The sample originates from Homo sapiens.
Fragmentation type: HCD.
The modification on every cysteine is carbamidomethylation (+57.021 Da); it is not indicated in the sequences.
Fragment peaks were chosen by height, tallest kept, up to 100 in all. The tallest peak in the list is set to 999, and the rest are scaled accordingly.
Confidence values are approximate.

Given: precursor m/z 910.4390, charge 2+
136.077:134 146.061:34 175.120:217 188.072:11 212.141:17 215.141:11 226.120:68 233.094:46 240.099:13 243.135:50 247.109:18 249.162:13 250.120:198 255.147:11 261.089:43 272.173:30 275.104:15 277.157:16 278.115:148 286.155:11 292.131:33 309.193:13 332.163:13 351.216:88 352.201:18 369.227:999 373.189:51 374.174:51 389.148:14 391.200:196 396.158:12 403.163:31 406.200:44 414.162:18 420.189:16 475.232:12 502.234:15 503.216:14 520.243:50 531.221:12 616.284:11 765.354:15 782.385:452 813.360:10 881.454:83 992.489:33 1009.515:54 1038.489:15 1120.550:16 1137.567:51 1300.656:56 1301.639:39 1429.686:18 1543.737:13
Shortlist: {"NYLEYQQVPNSDPPR": "confident"}
Modified residues: none; Formula: C80H118N22O27; Bond coverage: 10 of 14; Protein: Melanoma-associated antigen B10 (MAGEB10, Q96LZ2); Location: 256-270; Species: Homo sapiens; Precursor neutral mass: 1818.863 Da; Order not shown by the fragments: N1-Y2, P9-D12
Ions assigned: imm(Y) = 136.077, y1 = 175.120, internal LE-CO = 215.141, internal LE = 243.135, internal YL-CO = 249.162, a2 = 250.120, y2-NH3 = 255.147, b2-NH3 = 261.089, y2 = 272.173, internal YL = 277.157, b2 = 278.115, internal YQ = 292.131, y3-H2O = 351.216, y3-NH3 = 352.201, y3 = 369.227, b3-H2O = 373.189, b3-NH3 = 374.174, b3 = 391.200, internal YLE = 406.200, internal PNSD = 414.162, internal YQQ = 420.189, b4-H2O = 502.234, b4-NH3 = 503.216, b4 = 520.243, y7-NH3 = 765.354, y7 = 782.385, y8 = 881.454, y9-NH3 = 992.489, y9 = 1009.515, b8 = 1038.489, y10-NH3 = 1120.550, y10 = 1137.567, y12 = 1429.686